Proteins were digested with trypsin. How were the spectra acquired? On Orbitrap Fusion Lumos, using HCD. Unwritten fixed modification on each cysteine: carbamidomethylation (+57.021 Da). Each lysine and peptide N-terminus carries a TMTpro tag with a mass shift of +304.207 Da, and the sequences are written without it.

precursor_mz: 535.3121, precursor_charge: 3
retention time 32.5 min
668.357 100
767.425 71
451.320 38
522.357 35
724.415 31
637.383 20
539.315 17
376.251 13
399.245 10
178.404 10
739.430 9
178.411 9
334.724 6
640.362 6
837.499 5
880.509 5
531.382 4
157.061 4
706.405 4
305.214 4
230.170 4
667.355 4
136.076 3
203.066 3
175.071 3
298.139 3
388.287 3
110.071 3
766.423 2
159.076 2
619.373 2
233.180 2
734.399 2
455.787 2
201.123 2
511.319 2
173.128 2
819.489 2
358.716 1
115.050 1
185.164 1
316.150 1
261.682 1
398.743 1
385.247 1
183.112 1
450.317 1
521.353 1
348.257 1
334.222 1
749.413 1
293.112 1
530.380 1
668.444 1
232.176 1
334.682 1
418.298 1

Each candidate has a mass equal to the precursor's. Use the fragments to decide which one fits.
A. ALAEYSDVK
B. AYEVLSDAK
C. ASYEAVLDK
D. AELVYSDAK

Option B, AYEVLSDAK. Per candidate, the matched b and y ions number 2 for A, 11 for B, 2 for C and 7 for D.

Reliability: confident
Matched peaks:
451.320: y1
522.357: y2
261.682: y2++
637.383: y3
724.415: y4
837.499: y5
376.251: b1
539.315: b2
668.357: b3
767.425: b4
880.509: b5
619.373: y3-H2O
706.405: y4-H2O
819.489: y5-H2O
749.413: b4-H2O
348.257: a1
511.319: a2
640.362: a3
739.430: a4
173.128: int(LS-CO)
175.071: int(SD-CO)
183.112: int(LS-H2O)
201.123: int(LS)
203.066: int(SD)
293.112: int(YE)
298.139: int(LSD-H2O)
316.150: int(LSD)
136.076: imm Y
305.214: cleaved tag